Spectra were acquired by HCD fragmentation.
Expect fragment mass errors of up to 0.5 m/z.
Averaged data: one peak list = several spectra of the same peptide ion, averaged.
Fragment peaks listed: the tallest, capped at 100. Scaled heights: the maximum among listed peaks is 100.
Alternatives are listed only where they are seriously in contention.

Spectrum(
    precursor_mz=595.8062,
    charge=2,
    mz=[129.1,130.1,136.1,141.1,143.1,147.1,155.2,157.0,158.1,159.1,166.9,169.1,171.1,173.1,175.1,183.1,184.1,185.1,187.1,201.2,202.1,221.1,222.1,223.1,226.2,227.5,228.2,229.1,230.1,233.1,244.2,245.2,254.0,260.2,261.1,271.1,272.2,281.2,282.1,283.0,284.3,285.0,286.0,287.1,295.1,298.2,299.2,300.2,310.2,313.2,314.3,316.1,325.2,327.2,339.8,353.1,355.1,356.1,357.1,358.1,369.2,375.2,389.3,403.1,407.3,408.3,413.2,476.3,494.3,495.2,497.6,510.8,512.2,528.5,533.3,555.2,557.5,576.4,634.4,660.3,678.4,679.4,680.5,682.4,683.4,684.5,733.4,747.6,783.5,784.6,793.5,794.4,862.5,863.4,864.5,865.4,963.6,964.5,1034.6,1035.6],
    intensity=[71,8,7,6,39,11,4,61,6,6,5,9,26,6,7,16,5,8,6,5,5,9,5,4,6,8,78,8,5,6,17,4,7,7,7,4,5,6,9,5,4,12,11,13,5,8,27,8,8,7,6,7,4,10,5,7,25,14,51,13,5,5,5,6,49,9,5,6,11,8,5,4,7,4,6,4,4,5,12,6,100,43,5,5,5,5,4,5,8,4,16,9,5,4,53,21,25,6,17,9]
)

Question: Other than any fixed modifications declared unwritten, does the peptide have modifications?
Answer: No modifications to list.

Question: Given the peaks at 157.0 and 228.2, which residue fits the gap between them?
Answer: The gap equals 71.2 and corresponds to alanine (A), which has a residue mass of 71.0.

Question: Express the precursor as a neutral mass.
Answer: Applying (m/z − 1.00728) × 2 yields 1189.598 Da.

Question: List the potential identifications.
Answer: GVAVADPSSPYK
Estimated confidence: confident, 99%

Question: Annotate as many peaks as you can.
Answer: {"129.1": "a2+", "136.1": "imm. Y", "147.1": "y1+", "157.0": "b2+", "228.2": "b3+", "299.2": "a4+", "310.2": "y2+", "327.2": "b4+", "389.3": "y3-H2O+", "407.3": "y3+", "408.3": "y3+ iso1", "476.3": "y4-H2O+", "494.3": "y4+", "660.3": "y6-H2O+", "678.4": "y6+", "679.4": "y6+ iso1", "793.5": "y7+", "794.4": "y7+ iso1", "864.5": "y8+", "865.4": "y8+ iso1", "963.6": "y9+", "964.5": "y9+ iso1", "1034.6": "y10+", "1035.6": "y10+ iso1"}

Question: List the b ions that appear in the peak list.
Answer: b2, b3 and b4.